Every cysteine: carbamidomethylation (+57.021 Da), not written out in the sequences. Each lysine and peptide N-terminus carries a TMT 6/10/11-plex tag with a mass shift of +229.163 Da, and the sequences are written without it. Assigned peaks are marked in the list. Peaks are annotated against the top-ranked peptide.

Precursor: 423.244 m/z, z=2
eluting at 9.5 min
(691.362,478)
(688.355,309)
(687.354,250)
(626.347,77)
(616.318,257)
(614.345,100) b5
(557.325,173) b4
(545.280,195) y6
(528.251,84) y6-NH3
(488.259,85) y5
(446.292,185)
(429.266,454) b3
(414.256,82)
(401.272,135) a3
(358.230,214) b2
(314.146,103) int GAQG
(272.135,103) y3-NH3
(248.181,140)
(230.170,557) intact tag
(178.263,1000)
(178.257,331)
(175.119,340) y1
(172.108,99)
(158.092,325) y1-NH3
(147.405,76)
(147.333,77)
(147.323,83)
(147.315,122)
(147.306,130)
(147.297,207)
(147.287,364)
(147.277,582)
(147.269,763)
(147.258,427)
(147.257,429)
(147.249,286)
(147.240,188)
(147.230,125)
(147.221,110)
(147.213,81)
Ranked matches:
- AGAQGGR - 99%
Modifications: only the fixed ones
Chemical formula: C31[13C]4H61N12[15N]O11
Calculated mass: 844.4718 Da
Explained intensity: 28%
Bonds covered: 6 of 6
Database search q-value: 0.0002
Protein match: THO complex subunit 4 isoform X2 (Alyref, A0A8C2MFX1)
Residues: 32-38
Protein's organism: Cricetulus griseus
Order taken from the database: none

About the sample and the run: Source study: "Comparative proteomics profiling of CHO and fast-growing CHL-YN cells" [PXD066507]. The sample derives from Cricetulus griseus. Sample conditions: tmt channels: CHO-K1-IgG cells, CHL-YN-IgG cells, lung tissue (triplicates); fraction: 12. Digest: trypsin. Note that the data were acquired on Orbitrap Fusion Lumos with HCD fragmentation.